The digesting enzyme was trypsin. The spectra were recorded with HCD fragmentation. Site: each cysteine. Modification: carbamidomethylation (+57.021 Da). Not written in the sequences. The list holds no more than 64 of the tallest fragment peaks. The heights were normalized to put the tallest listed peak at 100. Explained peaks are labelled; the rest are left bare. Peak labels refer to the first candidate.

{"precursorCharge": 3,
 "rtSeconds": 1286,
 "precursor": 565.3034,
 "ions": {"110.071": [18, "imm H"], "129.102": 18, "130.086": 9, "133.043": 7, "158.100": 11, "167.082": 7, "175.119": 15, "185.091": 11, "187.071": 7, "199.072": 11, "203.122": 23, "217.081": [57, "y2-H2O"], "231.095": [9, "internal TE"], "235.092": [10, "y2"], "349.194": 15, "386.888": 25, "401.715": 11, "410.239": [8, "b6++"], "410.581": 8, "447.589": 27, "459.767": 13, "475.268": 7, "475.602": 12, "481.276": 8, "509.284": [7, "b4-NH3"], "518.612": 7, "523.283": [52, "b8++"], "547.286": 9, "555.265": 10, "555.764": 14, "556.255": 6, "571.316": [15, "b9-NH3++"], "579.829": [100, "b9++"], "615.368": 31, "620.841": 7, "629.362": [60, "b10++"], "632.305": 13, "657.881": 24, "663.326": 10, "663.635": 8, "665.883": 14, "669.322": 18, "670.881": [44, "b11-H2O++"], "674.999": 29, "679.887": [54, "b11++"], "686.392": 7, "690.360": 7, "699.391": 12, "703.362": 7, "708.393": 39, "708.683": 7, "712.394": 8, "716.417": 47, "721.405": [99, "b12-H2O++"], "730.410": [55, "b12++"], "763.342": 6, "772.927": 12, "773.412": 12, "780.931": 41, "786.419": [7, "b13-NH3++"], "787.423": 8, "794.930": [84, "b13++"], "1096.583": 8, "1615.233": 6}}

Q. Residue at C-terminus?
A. Serine (S).

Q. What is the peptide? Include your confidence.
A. {"RQQLRHPELVTTES": "confident"}

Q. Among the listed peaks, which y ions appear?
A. y2.